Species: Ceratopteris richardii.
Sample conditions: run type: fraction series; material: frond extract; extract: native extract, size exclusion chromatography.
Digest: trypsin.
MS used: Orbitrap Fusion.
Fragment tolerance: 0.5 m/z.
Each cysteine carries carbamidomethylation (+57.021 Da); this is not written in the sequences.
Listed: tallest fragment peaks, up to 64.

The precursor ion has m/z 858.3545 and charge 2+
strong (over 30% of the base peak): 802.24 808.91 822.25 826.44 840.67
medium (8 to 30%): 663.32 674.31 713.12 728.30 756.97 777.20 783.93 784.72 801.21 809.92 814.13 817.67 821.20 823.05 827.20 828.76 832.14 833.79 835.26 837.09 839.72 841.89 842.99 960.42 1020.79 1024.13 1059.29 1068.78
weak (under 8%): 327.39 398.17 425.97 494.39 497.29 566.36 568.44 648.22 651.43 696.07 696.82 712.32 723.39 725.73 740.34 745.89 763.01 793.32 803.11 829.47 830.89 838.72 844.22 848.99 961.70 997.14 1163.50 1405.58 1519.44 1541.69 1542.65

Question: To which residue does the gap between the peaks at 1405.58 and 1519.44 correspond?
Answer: The match is asparagine (N): gap 113.86, residue mass 114.04.

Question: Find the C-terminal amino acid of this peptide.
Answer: R, that is, arginine.

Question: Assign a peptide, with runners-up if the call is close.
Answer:
* VPNDACVSASM[+15.9949]DYDR - firm

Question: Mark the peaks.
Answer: a4 (398.17), b4 (425.97), b5 (497.29), y4 (568.44), a7 (728.30), y6 (802.24), y6 13C (803.11), y14++ (808.91), y8 (960.42), y9 (1059.29), y12 (1405.58), y13 (1519.44), b14 (1541.69)

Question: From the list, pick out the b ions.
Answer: b4, b5 and b14.